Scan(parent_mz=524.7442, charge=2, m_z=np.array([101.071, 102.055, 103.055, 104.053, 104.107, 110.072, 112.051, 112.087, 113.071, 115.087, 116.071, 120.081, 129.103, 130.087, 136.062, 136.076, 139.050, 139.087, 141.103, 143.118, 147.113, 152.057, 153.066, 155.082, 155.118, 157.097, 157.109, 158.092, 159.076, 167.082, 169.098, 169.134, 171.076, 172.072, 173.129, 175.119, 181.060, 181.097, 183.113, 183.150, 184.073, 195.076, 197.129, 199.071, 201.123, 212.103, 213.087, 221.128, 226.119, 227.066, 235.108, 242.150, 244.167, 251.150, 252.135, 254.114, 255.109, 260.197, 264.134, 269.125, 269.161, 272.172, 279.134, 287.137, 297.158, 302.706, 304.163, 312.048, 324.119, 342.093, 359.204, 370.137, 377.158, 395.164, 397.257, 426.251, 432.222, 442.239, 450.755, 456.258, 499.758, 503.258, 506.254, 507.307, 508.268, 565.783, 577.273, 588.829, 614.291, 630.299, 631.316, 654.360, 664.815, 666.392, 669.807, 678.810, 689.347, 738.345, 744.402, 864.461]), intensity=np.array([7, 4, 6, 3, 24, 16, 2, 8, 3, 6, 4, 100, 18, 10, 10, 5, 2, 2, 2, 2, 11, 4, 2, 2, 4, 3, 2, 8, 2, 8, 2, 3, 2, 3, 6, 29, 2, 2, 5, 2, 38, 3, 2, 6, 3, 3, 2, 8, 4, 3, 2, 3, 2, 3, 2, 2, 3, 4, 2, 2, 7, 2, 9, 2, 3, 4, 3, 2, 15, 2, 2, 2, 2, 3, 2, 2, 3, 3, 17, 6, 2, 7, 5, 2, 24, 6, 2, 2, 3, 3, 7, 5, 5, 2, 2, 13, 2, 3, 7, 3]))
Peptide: NS(+79.97)LEQHLK (0.99)
Mass error: -1.1 ppm
Share of listed intensity explained: 19%
Measured neutral mass: 1047.474 Da
Stretches of unproven order: N1-L3, E4-Q5
What each peak is:
  147.11 y1
  260.20 y2
  397.26 y3
  654.36 y5
  129.10 y1-H2O
  130.09 y1-NH3
  507.31 y4-H2O
  184.07 b2-H3PO4
  297.16 b3-H3PO4
  101.07 Q immonium
  102.06 E immonium
  110.07 H immonium

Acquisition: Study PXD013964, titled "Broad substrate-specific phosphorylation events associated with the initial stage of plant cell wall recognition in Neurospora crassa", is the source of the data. The analysed material came from Neurospora crassa. The sample: strain: FGSC 2489; genotype: wild type; medium: Vogel's salts, pre-grown on 2% sucrose; treatment: D-xylose; dose: 2 mM; time: 2 minute; extract: IMAC phosphopeptide enrichment. The experiment used Q Exactive as its mass spectrometer.